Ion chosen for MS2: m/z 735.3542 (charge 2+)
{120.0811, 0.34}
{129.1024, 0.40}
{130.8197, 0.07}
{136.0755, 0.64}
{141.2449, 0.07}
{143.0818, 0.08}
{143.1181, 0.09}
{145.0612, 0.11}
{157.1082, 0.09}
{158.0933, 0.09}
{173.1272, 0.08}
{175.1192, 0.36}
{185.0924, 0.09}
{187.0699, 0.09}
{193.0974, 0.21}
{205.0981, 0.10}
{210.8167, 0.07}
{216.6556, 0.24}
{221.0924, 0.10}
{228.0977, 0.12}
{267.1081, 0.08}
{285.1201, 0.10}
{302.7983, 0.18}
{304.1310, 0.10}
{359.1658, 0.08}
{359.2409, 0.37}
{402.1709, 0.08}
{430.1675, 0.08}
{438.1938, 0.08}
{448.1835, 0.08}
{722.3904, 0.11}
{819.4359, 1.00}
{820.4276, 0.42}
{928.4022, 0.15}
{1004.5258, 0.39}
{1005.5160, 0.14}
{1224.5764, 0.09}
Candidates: {"GSTGYGQPFTDAIR": "confident"}
Modifications: none | Formula: C64H96N18O22 | Mass error: -0.6 ppm | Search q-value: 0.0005 | Observed mass: 1468.694 Da
Matched peaks: immonium F (120.0811); immonium Y (136.0755); b2 (145.0612); y1-H2O (157.1082); y1-NH3 (158.0933); y1 (175.1192); int. DA (187.0699); int. GY-CO (193.0974); int. GY (221.0924); b3-H2O (228.0977); b4-H2O (285.1201); y3 (359.2409); b5-H2O (448.1835); y6 (722.3904); y7 (819.4359); y9 (1004.5258)

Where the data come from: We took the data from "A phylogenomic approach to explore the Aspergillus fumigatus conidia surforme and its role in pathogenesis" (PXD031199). Sample details: material: conidial surface peptides (trypsin shaving); medium: potato dextrose agar. Proteins were subjected to digestion with trypsin. Tandem mass spectra were obtained on Q Exactive HF.